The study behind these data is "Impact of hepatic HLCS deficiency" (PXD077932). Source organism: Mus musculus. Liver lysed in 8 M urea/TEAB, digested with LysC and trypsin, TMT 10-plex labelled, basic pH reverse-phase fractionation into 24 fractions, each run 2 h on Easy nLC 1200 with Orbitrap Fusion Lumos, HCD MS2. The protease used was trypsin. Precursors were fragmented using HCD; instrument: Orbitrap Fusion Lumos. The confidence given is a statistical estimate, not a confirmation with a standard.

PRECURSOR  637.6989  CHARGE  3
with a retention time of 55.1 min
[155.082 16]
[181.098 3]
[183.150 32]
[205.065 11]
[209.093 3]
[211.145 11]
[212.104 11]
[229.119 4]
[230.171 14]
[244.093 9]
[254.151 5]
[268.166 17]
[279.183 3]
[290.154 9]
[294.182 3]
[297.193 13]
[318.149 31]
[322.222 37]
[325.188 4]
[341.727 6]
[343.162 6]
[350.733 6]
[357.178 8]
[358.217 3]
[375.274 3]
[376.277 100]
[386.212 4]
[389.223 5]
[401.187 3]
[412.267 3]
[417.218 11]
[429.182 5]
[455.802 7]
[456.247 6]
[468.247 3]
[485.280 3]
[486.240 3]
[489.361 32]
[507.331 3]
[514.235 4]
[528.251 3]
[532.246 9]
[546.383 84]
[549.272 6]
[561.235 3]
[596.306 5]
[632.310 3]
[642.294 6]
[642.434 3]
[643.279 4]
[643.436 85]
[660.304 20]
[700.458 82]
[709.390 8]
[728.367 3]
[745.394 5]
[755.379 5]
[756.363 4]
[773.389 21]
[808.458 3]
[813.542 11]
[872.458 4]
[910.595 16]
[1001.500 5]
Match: M[Oxidation]GLVDQLVEPLGPGIK[TMT6plex]
Certainty: 99%
Could also be: none found
Chemical formula: C83[13C]4H148N19[15N]O25S
Matched intensity: 91%
Bond coverage: 14 of 15
Source protein: Trifunctional enzyme subunit alpha, mitochondrial (Hadha, Q8BMS1)
Protein positions: 215-230
Organism: Mus musculus
Measured neutral mass: 1910.075 Da
Peak annotations: {"376.277": "y1", "643.436": "y4", "546.383": "y3", "700.458": "y5", "322.222": "y4^2+", "489.361": "y2", "183.150": "internal PL-CO", "318.149": "b3", "773.389": "b7", "660.304": "b6", "268.166": "internal PLG", "155.082": "internal GP", "910.595": "y7", "230.171": "tag ion", "417.218": "b4", "205.065": "b2", "813.542": "y6", "211.145": "internal PL", "212.104": "internal GPG", "532.246": "b5", "290.154": "a3", "244.093": "internal DQ", "357.178": "internal DQL", "709.390": "b7-CH4SO", "455.802": "y7^2+", "456.247": "internal LVDQ", "642.294": "b6-H2O", "350.733": "y5^2+", "343.162": "internal VDQ", "745.394": "a7", "596.306": "b6-CH4SO", "389.223": "a4", "254.151": "b3-CH4SO", "755.379": "b7-H2O", "1001.500": "b9", "643.279": "b6-NH3", "872.458": "b8", "756.363": "b7-NH3", "325.188": "internal LGPG", "229.119": "internal VE", "514.235": "b5-H2O", "632.310": "a6", "468.247": "b5-CH4SO", "808.458": "b8-CH4SO"}